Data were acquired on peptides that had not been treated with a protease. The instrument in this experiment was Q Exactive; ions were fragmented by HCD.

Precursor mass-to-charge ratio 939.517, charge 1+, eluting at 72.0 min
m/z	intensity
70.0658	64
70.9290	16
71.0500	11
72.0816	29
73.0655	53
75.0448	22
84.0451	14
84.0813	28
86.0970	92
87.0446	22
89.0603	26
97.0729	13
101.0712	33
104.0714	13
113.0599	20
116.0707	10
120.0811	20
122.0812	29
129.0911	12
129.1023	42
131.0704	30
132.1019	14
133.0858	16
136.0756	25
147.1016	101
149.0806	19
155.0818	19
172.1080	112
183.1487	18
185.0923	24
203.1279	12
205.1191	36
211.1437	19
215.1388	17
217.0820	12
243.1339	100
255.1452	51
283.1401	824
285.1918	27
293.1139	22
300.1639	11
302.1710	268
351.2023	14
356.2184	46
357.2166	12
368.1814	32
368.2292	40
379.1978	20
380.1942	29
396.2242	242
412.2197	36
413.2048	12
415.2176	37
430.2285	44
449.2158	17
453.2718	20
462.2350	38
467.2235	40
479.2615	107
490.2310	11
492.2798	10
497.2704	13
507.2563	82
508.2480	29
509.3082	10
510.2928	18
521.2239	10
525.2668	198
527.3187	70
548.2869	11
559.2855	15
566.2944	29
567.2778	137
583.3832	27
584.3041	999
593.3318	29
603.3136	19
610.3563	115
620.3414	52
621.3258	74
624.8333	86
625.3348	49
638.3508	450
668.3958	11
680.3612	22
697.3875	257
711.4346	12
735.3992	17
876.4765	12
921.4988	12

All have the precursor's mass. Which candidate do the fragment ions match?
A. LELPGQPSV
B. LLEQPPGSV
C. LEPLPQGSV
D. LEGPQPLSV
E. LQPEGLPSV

The answer is A. Count the b and y ions that match: 11 for A, 4 for B, 5 for C, 5 for D and 5 for E.

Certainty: near certain, 99%
Peak assignments: immonium P at 70.07, immonium V at 72.08, immonium E-H2O at 84.05, immonium L/I at 86.10, immonium Q at 101.07, int PG at 155.08, int LP-CO at 183.15, int PS at 185.09, y2 at 205.12, int LP at 211.14, a2 at 215.14, b2 at 243.13, int PGQ at 283.14, y3 at 302.17, b3 at 356.22, int PGQP at 380.19, int LPGQ at 396.22, y4-H2O at 412.22, y4-NH3 at 413.20, y4 at 430.23, b4 at 453.27, int PGQPS at 467.22, b5-H2O at 492.28, b5 at 510.29, y6-H2O at 566.29, y6-NH3 at 567.28, y6 at 584.30, a6 at 610.36, b6-H2O at 620.34, b6-NH3 at 621.33, b6 at 638.35, y7-NH3 at 680.36, y7 at 697.39, b7 at 735.40, prec-H2O at 921.50